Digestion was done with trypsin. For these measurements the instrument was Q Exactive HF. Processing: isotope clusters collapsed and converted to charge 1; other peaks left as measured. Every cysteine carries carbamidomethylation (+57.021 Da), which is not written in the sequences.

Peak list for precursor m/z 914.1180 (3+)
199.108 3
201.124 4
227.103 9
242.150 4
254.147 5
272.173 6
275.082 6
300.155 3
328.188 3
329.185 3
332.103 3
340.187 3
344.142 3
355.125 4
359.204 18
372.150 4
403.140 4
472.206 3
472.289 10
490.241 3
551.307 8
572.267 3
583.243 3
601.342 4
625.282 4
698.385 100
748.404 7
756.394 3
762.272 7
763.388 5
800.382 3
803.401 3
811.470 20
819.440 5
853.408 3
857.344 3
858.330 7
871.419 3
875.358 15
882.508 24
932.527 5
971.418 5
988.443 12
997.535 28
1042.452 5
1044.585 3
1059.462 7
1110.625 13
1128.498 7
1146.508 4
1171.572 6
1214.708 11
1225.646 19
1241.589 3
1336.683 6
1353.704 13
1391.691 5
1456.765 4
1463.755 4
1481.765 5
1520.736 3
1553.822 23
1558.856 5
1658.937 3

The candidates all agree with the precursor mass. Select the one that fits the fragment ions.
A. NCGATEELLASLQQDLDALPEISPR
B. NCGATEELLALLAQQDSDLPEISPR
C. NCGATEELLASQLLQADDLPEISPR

It's A: NCGATEELLASLQQDLDALPEISPR. Count of matched b and y ions: 18 for A, 13 for B and 15 for C.

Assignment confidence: 99%
Fragment annotation: 199.108 (PE-CO internal), 201.124 (SL internal), 227.103 (PE internal), 242.150 (LQ internal), 272.173 (y2), 275.082 (b2), 300.155 (LDA internal), 329.185 (SLQ internal), 332.103 (b3), 340.187 (LPE internal), 359.204 (y3), 372.150 (QQD internal), 403.140 (b4), 472.206 (QDLD internal), 472.289 (y4), 698.385 (y6), 762.272 (b7), 811.470 (y7), 857.344 (b8-H2O), 858.330 (b8-NH3), 875.358 (b8), 882.508 (y8), 971.418 (b9-NH3), 988.443 (b9), 997.535 (y9), 1042.452 (b10-NH3), 1110.625 (y10), 1128.498 (b11-H2O), 1146.508 (b11), 1225.646 (y11), 1241.589 (b12-H2O), 1336.683 (y12-NH3), 1353.704 (y12), 1463.755 (y13-H2O), 1481.765 (y13)